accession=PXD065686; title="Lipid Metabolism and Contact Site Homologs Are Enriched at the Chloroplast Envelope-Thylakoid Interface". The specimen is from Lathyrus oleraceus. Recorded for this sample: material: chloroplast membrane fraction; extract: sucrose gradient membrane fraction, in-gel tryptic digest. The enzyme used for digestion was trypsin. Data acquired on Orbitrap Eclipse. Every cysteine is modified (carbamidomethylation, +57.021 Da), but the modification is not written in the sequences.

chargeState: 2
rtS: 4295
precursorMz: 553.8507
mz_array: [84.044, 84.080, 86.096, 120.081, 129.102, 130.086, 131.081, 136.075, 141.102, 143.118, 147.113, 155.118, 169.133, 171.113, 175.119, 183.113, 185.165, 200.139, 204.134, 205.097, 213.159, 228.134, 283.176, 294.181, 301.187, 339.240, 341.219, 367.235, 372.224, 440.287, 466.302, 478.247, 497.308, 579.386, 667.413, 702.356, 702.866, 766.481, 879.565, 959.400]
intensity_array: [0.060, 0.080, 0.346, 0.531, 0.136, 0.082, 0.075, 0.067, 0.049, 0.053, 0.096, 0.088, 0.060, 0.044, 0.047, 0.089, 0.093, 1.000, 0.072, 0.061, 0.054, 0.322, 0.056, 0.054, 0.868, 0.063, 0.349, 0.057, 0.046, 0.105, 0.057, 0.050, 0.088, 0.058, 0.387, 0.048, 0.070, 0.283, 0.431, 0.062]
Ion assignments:
m/z 147.113: y1+ +K
m/z 204.134: y2+ +G
m/z 301.187: y3+ +P
m/z 497.308: y5+ +PV
m/z 667.413: y7+ +IG
m/z 766.481: y8+ +V
m/z 879.565: y9+ +L
m/z 228.134: b2+ +NI
m/z 341.219: b3+ +L
m/z 440.287: b4+ +V
m/z 129.102: y1-H2O+
m/z 130.086: y1-NH3+
m/z 283.176: y3-H2O+
m/z 200.139: a2+
m/z 143.118: int IG-CO
m/z 171.113: int IG
m/z 185.165: int LV-CO
m/z 213.159: int LV
m/z 294.181: int PVP
m/z 367.235: int VIGP
m/z 84.080: K-NH3 immonium
m/z 86.096: L/I immonium
Best candidate: NILVIGPVPGK
Confidence in the match: 99%
Lower-ranked matches: none
Formula: C52H91N13O13 | Monoisotopic mass: 1105.6859 Da | Error: +0.8 ppm | Measured neutral mass: 1105.687 Da